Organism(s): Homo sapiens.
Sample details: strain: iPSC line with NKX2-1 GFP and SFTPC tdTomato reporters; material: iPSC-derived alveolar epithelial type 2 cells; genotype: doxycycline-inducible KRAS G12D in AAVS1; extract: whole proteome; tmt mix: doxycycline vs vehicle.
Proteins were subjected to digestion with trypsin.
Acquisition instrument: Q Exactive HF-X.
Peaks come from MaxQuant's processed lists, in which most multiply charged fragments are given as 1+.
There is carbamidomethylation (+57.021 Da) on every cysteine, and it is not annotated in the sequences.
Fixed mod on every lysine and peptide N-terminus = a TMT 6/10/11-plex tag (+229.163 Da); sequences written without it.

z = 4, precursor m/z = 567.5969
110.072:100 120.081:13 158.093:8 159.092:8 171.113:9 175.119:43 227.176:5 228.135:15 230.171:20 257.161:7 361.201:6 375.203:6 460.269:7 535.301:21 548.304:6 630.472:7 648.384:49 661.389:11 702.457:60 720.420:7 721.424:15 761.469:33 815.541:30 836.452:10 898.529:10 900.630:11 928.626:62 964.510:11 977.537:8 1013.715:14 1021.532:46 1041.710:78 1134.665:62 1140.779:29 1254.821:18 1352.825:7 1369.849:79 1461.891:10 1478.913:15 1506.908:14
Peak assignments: 175.119 y1, 535.301 y4, 648.384 y5, 761.469 y6, 898.529 y7, 702.457 b2, 815.541 b3, 928.626 b4, 1041.710 b5, 1140.779 b6, 1254.821 b7, 1369.849 b8, 1506.908 b9, 158.093 y1-NH3, 257.161 y2-NH3, 1352.825 b8-NH3, 900.630 a4, 1013.715 a5, 1478.913 a9, 227.176 IL internal, 228.135 LN internal, 375.203 LNF internal, 110.072 immonium H, 120.081 immonium F, 230.171 intact tag
Peptide matches:
* KDILLVNDHLLNFVR, 0.99
Chemical formula: C99[13C]8H177N25[15N]2O26; Calculated mass: 2266.3567 Da; Precursor mass error: +0.8 ppm; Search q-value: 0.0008; Source protein: Sister chromatid cohesion protein PDS5 homolog B (PDS5B, Q9NTI5); Location: 380-394; Observed mass: 2266.358 Da; Order taken from the database: K1-D2, N12-V14